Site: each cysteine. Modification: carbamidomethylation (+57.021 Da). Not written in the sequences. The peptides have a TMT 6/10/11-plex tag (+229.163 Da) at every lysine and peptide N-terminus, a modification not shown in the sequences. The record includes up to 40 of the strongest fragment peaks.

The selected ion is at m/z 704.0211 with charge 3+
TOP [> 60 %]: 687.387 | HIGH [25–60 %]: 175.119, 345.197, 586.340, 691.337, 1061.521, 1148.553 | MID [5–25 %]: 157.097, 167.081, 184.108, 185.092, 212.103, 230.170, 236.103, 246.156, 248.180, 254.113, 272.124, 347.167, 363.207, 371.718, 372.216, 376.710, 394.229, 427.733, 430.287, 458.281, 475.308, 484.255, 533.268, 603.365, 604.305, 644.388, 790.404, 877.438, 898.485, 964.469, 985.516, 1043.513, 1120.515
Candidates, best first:
- DIQM[+15.9949]TQSPSSVSASVGDR - 0.90
Monoisotopic mass: 2109.0211 Da
Precursor error: +9.6 ppm
Bond coverage: 13 of 17
Precursor neutral mass: 2109.041 Da
Cleavage: one end was not made by the enzyme
Residues whose order the peaks leave open: M4-Q6, S14-V15, G16-D17
Explained peaks: 157.097 int VG, 167.081 int SP-H2O, 175.119 y1+, 185.092 int SP, 230.170 whole tag, 254.113 int SPS-H2O, 272.124 int SPS, 345.197 b1+, 347.167 y3+, 430.287 a2+, 458.281 b2+, 533.268 y5+, 586.340 b3+, 604.305 y6+, 691.337 y7+, 790.404 y8+, 877.438 y9+, 898.485 b6-CH4SO+, 964.469 y10+, 985.516 b7-CH4SO+, 1043.513 y11-H2O+, 1061.521 y11+, 1148.553 y12+

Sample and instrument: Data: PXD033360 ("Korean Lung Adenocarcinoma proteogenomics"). Source organism: Homo sapiens. Enzyme: trypsin. The measurements used Q Exactive as the mass spectrometer and HCD for fragmentation.